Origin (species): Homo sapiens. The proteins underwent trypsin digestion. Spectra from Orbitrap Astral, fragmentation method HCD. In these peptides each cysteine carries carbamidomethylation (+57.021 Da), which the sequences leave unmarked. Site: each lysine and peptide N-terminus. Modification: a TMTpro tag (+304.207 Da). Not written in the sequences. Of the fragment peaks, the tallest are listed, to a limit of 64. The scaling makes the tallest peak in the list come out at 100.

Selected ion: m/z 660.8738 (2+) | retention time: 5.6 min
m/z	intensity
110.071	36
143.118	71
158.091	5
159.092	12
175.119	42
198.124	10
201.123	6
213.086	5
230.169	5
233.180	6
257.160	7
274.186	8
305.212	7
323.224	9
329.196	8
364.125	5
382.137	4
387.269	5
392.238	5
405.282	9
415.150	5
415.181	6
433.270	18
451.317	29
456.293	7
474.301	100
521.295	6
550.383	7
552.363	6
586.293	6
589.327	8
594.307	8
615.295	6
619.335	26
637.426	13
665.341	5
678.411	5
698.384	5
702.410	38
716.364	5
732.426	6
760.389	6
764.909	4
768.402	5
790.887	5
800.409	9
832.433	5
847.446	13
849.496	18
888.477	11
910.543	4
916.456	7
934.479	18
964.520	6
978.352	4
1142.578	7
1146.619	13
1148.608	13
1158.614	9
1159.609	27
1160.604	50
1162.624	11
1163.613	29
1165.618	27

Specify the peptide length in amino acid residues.
9 amino acid residues.

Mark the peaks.
* 474.301 = y4
* 175.119 = y1
* 702.410 = y6
* 619.335 = b3
* 433.270 = b1
* 934.479 = b6
* 1146.619 = b8
* 847.446 = b5
* 888.477 = y8
* 800.409 = y7-NH3
* 405.282 = a1
* 274.186 = y2
* 589.327 = y5
* 916.456 = b6-H2O
* 257.160 = y2-NH3
* 305.212 = whole tag
* 456.293 = y4-H2O
* 415.181 = internal ADLD
* 732.426 = b4
* 387.269 = y3
* 158.091 = y1-NH3

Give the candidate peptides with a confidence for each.
QADLDSLVR
P(correct): 99%

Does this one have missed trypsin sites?
The peptide contains none.